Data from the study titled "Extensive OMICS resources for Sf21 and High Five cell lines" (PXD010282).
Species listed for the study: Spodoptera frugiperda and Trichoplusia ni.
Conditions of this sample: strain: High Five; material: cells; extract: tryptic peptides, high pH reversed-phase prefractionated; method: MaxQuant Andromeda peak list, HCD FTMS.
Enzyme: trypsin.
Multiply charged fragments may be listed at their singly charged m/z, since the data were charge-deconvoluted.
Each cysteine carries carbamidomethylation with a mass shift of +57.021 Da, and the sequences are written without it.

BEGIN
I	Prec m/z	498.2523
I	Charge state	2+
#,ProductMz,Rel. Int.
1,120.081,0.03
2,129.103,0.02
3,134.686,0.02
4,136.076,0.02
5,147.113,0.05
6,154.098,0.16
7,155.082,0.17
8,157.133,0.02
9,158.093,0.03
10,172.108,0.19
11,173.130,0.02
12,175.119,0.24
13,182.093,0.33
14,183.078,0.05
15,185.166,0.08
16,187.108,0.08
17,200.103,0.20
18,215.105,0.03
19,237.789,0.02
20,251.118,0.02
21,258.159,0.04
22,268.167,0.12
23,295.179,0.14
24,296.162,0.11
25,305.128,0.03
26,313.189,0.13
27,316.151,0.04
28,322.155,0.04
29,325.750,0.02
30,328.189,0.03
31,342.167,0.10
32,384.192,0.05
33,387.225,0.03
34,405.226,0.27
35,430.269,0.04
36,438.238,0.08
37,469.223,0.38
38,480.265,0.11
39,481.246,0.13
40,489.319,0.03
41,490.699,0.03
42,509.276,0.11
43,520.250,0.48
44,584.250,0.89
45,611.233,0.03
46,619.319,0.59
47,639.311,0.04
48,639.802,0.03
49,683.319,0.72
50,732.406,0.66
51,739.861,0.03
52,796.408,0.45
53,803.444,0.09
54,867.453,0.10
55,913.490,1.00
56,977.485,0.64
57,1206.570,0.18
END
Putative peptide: QAIVDFM(+15.99)R (very strong, 99%)
Mods: oxidation on M7 | Chemical formula: C43H70N12O13S | Error: -0.6 ppm | Backbone bonds with an ion: 7 of 7 | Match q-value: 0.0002 | Source protein: Protein disulfide-isomerase A5 (LOC113493919, A0A7E5VHF2) | Protein positions: 254-261 | Species: Trichoplusia ni | Neutral mass: 994.490 Da | Stretches of unproven order: none
Fragment annotation: 120.081 immonium F, 158.093 y1-NH3, 172.108 a2, 175.119 y1, 182.093 b2-H2O, 183.078 b2-NH3, 187.108 internal-VD-CO, 200.103 b2, 215.105 internal-VD, 258.159 y2-CH4SO, 295.179 b3-H2O, 296.162 b3-NH3, 305.128 y2-NH3, 313.189 b3, 322.155 y2, 328.189 internal-IVD, 342.167 y5++, 405.226 y3-CH4SO, 469.223 y3, 509.276 b5-H2O, 520.250 y4-CH4SO, 584.250 y4, 619.319 y5-CH4SO, 683.319 y5, 732.406 y6-CH4SO, 796.408 y6, 803.444 y7-CH4SO, 867.453 y7